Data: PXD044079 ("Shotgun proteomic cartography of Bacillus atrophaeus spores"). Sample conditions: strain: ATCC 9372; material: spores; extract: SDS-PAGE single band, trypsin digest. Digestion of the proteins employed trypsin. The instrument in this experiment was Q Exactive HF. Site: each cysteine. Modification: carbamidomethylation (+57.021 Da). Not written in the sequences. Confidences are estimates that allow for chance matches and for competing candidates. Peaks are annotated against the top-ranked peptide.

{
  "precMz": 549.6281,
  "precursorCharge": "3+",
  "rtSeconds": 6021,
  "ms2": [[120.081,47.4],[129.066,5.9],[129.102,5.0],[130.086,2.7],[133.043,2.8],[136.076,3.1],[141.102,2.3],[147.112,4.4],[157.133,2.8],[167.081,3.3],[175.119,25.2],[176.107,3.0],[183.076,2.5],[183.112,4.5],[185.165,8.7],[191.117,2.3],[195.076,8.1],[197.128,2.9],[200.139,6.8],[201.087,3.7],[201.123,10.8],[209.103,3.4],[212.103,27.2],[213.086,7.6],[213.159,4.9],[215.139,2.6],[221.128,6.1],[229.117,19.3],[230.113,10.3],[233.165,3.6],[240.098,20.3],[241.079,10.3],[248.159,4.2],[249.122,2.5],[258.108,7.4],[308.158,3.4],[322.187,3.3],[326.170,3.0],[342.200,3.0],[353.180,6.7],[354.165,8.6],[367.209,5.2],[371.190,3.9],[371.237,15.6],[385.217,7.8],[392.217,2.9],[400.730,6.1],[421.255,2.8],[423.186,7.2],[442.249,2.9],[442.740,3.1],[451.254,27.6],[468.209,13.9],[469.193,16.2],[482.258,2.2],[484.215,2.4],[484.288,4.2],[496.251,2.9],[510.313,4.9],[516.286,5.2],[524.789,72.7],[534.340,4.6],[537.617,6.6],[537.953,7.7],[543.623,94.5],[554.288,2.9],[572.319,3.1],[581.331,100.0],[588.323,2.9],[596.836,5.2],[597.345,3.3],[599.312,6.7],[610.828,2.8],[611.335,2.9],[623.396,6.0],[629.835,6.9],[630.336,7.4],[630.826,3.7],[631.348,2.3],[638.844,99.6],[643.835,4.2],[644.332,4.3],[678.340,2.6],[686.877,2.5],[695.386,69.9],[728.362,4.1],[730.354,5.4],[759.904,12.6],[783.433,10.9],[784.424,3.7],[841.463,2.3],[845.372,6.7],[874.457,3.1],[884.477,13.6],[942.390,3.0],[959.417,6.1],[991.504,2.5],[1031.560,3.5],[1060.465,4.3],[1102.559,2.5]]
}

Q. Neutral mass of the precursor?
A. Computed: 1645.862 Da. Method: (m/z − 1.00728) × 3.

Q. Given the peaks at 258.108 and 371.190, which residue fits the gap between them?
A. The peaks are 113.082 apart, matching leucine or isoleucine (L/I) with residue mass 113.084.

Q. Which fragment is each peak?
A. 581.331 y9++, 638.844 y10++, 543.623 prec-H2O+++, 524.789 y8++, 695.386 y11++, 120.081 immonium F, 451.254 y7++, 175.119 y1, 240.098 b2-H2O, 229.117 int LD, 469.193 b4-NH3, 371.237 y3, 468.209 b4-H2O, 884.477 y7-NH3, 759.904 y12++, 783.433 y6-NH3, 201.123 int LD-CO, 241.079 b2-NH3, 230.113 a2, 354.165 b3-NH3, 258.108 b2, 630.336 y10-NH3++, 629.835 y10-H2O++, 353.180 b3-H2O, 400.730 y6++, 221.128 int FT-CO, 623.396 y5-NH3, 510.313 y4-NH3, 728.362 b6-H2O, 371.190 b3, 572.319 y9-H2O++, 442.740 y7-NH3++, 342.200 int LDL, 442.249 y7-H2O++, 392.217 y6-NH3++, 197.128 int PV, 133.043 immonium C(cam), 678.340 b11-H2O++, 686.877 y11-NH3++, 249.122 int FT

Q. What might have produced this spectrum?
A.
#1 QELDLFTCLRPVR	99%

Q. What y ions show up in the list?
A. y1, y3, y6, y7, y8, y9, y10, y11 and y12.

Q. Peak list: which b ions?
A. b2 and b3.